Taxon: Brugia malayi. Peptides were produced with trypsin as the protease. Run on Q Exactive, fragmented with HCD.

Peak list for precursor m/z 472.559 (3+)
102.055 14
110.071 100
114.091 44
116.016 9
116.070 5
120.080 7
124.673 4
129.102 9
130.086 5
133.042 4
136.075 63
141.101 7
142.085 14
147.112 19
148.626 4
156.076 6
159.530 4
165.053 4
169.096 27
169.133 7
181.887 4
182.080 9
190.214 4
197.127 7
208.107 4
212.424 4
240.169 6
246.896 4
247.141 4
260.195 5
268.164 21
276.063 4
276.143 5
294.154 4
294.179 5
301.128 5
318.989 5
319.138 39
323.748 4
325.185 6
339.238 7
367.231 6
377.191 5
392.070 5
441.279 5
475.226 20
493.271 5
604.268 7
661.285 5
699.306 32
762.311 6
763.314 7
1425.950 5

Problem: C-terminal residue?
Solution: Tyrosine (Y)

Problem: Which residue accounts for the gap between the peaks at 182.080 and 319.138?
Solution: The peaks are 137.058 apart, matching histidine (H) with residue mass 137.059.

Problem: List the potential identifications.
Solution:
- VPAVGC[Carbamidomethyl]DLEGVHY, very strong, 99%

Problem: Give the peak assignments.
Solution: imm. E at 102.06; imm. H at 110.07; imm. C(cam) at 133.04; imm. Y at 136.08; internal PA-CO at 141.10; internal PA at 169.10; a(2) at 169.13; y(1) at 182.08; b(2) at 197.13; a(3) at 240.17; b(3) at 268.16; internal C[Carbamidomethyl]D at 276.06; internal GVH at 294.15; y(2)-H2O at 301.13; y(2) at 319.14; internal PAVG at 325.19; a(4) at 339.24; b(4) at 367.23; y(4) at 475.23; y(5) at 604.27; b(7) at 699.31

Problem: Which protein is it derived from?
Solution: Profilin (Bm3825, A0A0I9N9U1), residues 106 to 118; it is shared, with other genes numbering 2.